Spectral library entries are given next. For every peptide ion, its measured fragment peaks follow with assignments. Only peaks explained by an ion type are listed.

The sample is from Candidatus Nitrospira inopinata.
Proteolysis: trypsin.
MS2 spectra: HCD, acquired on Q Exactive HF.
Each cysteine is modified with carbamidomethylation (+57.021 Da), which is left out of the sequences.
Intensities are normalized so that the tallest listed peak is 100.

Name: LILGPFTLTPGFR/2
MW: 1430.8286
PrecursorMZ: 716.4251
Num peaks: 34
120.081 9 F immonium
127.087 14 internal-GP-CO
155.082 12 internal-GP
171.113 4 internal-LG
175.119 15 y1
199.181 100 a2
217.134 23 internal-PF-CO
227.176 68 b2
245.129 13 internal-PF
268.166 4 internal-LGP
284.197 10 internal-ILG
302.151 9 internal-GPF
328.167 6 internal-PFT-H2O
340.261 4 b3
346.177 8 internal-PFT
397.282 4 b4
403.198 4 internal-GPFT
459.234 11 y4-NH3
460.754 3 y8-H2O²⁺
476.263 48 y4
509.281 14 y9-H2O²⁺
518.286 15 y9²⁺
537.791 7 y10-H2O²⁺
546.797 3 y10²⁺
577.311 37 y5
603.344 3 y11²⁺
690.395 34 y6
773.435 3 y7-H2O
791.443 53 y7
920.501 3 y8-H2O
938.511 20 y8
1035.564 50 y9
1092.586 70 y10
1205.671 49 y11
Match confidence: confident, 99%

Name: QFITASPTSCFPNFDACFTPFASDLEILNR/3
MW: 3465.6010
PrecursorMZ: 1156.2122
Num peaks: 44
245.129 6 internal-FP
248.140 5 a2
276.135 9 b2
280.112 3 internal-CF-CO
289.162 7 y2
308.107 3 internal-CF
316.167 5 internal-PFA
359.172 5 internal-FPN
372.192 3 b3-NH3
389.219 7 b3
402.247 14 y3
409.154 5 internal-CFT
473.241 4 b4-NH3
474.200 14 internal-PNFD
515.331 11 y4
518.224 3 internal-PFASD
545.236 6 internal-PNFDA
561.306 3 b5
593.238 3 internal-PTSCF
630.328 6 b6-H2O
631.312 4 b6-NH3
637.842 10 y11²⁺
644.374 6 y5
648.338 5 b6
688.368 4 y12²⁺
705.268 3 internal-PNFDAC
757.459 16 y6
872.486 9 y7
959.519 21 y8
1030.556 23 y9
1075.491 3 b10-H2O
1093.496 3 b10
1177.627 10 y10
1223.549 3 b11-NH3
1240.569 8 b11
1256.667 3 y11-H2O
1257.655 4 y11-NH3
1274.678 100 y11
1375.727 22 y12
1522.791 12 y13
1682.822 7 y14
1753.863 5 y15
1868.882 4 y16
2227.057 3 y19
Match confidence: confident, 99%

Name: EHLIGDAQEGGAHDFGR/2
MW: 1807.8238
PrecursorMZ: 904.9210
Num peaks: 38
175.119 20 y1
223.156 4 internal-HL-CO
232.141 7 y2
239.115 5 a2
249.099 50 b2-H2O
251.150 4 internal-HL
267.109 89 b2
362.183 36 b3-H2O
379.210 37 y3
380.193 100 b3
465.283 4 a4
475.267 6 b4-H2O
493.279 8 b4
494.236 9 y4
550.301 4 b5
631.297 8 y5
647.315 6 b6-H2O
658.784 3 y13²⁺
665.327 6 b6
702.337 4 y6
736.366 3 b7
759.353 5 y7
771.873 3 y15²⁺
816.376 24 y8
840.401 5 y16²⁺
864.417 3 b8
895.916 8 prec-H2O²⁺
945.419 14 y9
1056.450 3 y10-NH3
1073.477 10 y10
1144.515 33 y11
1259.541 12 y12
1298.545 3 y13-H2O
1299.544 5 y13-NH3
1316.565 63 y13
1412.627 5 b14-H2O
1429.648 39 y14
1542.735 21 y15
Match confidence: confident, 99%

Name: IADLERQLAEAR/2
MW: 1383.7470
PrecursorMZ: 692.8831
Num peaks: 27
112.087 9 R-NH3 immonium
157.134 10 a2
158.093 11 y1-NH3
175.119 55 y1
185.129 9 b2
229.130 10 y2-NH3
243.134 5 internal-LE
246.157 100 y2
300.156 18 b3
375.201 5 y3
422.244 22 y7²⁺
446.237 7 y4
543.308 88 y9²⁺
559.323 6 y5
600.821 9 y10²⁺
683.880 7 prec-H2O²⁺
687.382 11 y6
698.385 5 b6
939.533 5 b8
955.496 10 y8-NH3
1010.568 8 b9
1068.580 4 y9-NH3
1111.613 14 a10
1139.607 53 b10
1183.609 11 y10-NH3
1210.649 10 b11
1254.648 8 y11-NH3
Match confidence: confident, 99%

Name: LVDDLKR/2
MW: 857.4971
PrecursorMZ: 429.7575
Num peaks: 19
72.082 32 V immonium
84.082 18 K-NH3 immonium
86.097 100 L/I immonium
88.040 4 D immonium
112.088 4 R-NH3 immonium
158.092 3 y1-NH3
175.119 28 y1
185.165 60 a2
213.160 10 b2
231.062 2 internal-DD
303.214 3 y2
323.680 6 y5²⁺
373.214 9 y6²⁺
416.299 15 y3
531.326 14 y4
628.342 2 y5-H2O
629.328 2 y5-NH3
646.353 51 y5
745.423 13 y6
Match confidence: confident, 99%